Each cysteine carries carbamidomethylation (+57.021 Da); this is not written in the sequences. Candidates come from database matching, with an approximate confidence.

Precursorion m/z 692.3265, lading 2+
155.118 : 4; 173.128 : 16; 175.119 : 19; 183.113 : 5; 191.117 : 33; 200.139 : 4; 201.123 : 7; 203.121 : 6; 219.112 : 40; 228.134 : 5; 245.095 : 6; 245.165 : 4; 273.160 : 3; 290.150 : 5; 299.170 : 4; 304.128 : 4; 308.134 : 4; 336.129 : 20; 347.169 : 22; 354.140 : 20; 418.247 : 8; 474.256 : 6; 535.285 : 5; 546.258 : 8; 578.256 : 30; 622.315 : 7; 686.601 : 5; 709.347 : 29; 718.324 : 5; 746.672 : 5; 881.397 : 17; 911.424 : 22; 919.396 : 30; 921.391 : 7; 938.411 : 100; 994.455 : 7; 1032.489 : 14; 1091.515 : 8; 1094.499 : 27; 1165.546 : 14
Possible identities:
1. AFAGVGGDSSGTTTR	0.99
Mods: none
Precursor mass error: -3.0 ppm
Share of listed intensity explained: 56%
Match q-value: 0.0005
Residues the ladder does not order: A1-F2, G7-D8, G11-T14
Assigned peaks:
175.119 y1
191.117 a2
219.112 b2
228.134 int(AGV)
290.150 b3
347.169 b4
535.285 y5
622.315 y6
709.347 y7
881.397 y9
921.391 y10-NH3
938.411 y10
1094.499 y12
1165.546 y13

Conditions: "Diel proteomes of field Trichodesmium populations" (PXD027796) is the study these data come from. The protein sample was treated with trypsin for digestion. Mass spectrometer used: Q Exactive HF.